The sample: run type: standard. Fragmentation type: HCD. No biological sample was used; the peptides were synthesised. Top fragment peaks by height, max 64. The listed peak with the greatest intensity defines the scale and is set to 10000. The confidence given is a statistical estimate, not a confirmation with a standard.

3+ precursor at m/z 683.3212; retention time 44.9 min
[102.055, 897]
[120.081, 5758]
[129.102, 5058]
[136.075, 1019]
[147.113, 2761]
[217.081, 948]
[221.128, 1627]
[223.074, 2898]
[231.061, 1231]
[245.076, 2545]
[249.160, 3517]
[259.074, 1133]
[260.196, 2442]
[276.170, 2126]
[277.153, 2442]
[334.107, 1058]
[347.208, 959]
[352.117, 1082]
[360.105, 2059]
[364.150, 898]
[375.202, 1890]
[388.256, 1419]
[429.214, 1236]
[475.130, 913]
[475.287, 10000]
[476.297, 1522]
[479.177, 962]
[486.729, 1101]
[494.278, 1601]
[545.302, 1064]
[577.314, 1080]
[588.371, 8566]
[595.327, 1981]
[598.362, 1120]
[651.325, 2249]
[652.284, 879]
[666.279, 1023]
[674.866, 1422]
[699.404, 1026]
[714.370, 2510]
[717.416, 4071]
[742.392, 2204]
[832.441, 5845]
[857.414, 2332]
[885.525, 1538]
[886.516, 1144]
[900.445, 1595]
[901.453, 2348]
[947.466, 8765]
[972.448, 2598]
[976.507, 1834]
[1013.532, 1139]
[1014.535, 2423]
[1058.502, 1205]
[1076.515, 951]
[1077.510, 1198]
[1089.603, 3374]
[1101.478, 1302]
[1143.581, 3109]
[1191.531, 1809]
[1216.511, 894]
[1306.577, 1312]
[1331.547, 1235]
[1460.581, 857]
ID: FKAFTFDDEDDELSQLK (firm, 99%)
Monoisotopic mass: 2046.9422 Da
Precursor error: -0.2 ppm
Share of listed intensity explained: 67%
Observed mass: 2046.942 Da
What each peak is:
| m/z | ion |
|---|---|
| 102.055 | immonium E |
| 120.081 | immonium F |
| 129.102 | y1-18 |
| 147.113 | y1 |
| 217.081 | int DE-28 |
| 231.061 | int DD |
| 245.076 | int DE |
| 260.196 | y2 |
| 276.170 | b2 |
| 347.208 | b3 |
| 360.105 | int DDE |
| 364.150 | int TFD |
| 388.256 | y3 |
| 429.214 | b7^2 |
| 475.130 | int DDED |
| 475.287 | y4 |
| 479.177 | int TFDD |
| 486.729 | b8^2 |
| 494.278 | b4 |
| 577.314 | b5-18 |
| 588.371 | y5 |
| 595.327 | b5 |
| 666.279 | b11^2 |
| 699.404 | y6-18 |
| 717.416 | y6 |
| 742.392 | b6 |
| 832.441 | y7 |
| 857.414 | b7 |
| 947.466 | y8 |
| 972.448 | b8 |
| 1058.502 | y9-18 |
| 1076.515 | y9 |
| 1077.510 | y9 13C |
| 1101.478 | b9 |
| 1191.531 | y10 |
| 1216.511 | b10 |
| 1306.577 | y11 |
| 1331.547 | b11 |
| 1460.581 | b12 |